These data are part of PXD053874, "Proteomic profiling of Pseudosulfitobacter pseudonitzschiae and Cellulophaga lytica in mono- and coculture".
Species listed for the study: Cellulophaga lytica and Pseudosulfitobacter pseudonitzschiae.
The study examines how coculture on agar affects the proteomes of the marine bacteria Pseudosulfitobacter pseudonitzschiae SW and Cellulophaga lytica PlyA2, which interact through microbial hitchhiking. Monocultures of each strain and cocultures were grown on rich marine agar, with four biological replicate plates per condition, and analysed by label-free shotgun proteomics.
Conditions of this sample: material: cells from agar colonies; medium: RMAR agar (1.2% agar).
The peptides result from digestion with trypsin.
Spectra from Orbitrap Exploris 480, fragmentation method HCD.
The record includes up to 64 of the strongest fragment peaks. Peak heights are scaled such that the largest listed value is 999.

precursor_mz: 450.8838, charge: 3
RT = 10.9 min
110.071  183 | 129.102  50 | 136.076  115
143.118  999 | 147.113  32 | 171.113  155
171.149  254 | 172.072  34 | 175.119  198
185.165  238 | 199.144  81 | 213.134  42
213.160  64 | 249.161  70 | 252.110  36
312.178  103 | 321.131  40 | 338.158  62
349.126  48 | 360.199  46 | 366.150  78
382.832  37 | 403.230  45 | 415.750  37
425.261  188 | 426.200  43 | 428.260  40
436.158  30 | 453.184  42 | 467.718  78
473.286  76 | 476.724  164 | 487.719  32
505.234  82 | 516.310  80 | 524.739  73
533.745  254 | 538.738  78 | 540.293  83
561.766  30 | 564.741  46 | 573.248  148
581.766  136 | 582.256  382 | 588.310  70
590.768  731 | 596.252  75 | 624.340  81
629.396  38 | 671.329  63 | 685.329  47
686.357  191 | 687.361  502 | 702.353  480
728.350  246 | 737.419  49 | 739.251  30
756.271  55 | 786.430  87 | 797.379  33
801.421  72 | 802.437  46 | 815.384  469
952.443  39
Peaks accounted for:
| m/z | ion |
|---|---|
| 175.119 | y1 +R |
| 312.178 | y2 +H |
| 425.261 | y3 +I |
| 213.134 | y3²⁺ |
| 540.293 | y4 +D |
| 671.329 | y5 +M |
| 728.350 | y6 +G |
| 815.384 | y7 +S |
| 952.443 | y8 +H |
| 476.724 | y8²⁺ |
| 505.234 | y9²⁺ +G |
| 533.745 | y10²⁺ +G |
| 590.768 | y11²⁺ +N |
| 171.113 | b2 +GL |
| 797.379 | y7-H2O |
| 467.718 | y8-H2O²⁺ |
| 524.739 | y10-H2O²⁺ |
| 581.766 | y11-H2O²⁺ |
| 582.256 | y11-NH3²⁺ |
| 143.118 | a2 |
| 172.072 | NG internal |
| 252.110 | GGH internal |
| 366.150 | NGGH internal |
| 110.071 | immonium H |
Interpretation: GLNGGHSGMDIHR (99%)
Mods: none; Calculated mass: 1349.6259 Da; Error: +2.7 ppm; Cleavages seen: 11 of 12; Observed mass: 1349.630 Da; Order not shown by the fragments: G1-L2
Likely interfering peptide: VVNDLANR, 2+, precursor 450.75. Ions: b2 199.144, y3 360.199, y4 473.286, y5 588.310, y6 702.353, y7 801.421